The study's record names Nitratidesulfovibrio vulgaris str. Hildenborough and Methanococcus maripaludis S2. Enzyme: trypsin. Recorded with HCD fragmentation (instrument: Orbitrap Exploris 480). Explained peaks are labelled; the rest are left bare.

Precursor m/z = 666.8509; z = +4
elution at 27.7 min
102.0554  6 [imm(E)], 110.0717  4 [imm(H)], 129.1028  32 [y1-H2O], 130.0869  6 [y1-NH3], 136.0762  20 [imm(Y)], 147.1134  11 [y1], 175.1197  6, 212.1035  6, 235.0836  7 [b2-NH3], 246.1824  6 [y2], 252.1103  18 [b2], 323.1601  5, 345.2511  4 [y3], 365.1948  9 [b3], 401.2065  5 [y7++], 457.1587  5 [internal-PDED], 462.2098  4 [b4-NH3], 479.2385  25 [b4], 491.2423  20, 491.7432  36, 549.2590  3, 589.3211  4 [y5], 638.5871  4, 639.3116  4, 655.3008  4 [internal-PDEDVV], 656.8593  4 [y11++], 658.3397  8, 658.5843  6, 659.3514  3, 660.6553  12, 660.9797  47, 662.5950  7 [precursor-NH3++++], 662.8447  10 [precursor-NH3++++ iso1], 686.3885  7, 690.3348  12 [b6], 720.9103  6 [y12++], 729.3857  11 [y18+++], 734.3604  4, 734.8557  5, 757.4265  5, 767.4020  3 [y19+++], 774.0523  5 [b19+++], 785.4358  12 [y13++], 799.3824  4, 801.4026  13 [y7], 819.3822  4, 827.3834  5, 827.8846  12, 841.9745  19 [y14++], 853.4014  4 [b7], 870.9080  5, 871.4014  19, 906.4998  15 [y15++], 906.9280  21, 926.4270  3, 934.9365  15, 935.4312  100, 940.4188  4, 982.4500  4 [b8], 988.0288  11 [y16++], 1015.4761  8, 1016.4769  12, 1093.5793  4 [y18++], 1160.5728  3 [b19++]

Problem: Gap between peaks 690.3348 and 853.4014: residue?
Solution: The difference is 163.0666, which corresponds to tyrosine (Y), residue mass 163.0633.

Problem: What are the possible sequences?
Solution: {"NHLNPNYELEKLREIPDEDVVK": "99%"}

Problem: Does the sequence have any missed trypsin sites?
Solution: 2; cleavage was missed after K11 and R13.

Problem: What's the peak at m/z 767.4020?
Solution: The annotation at m/z 767.4020 is y19+++, which stands for the last 19 residues (NPNYELEKLREIPDEDVVK), charge 3+.

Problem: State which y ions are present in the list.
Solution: y1, y2, y3, y5, y7, y11, y12, y13, y14, y15, y16, y18 and y19.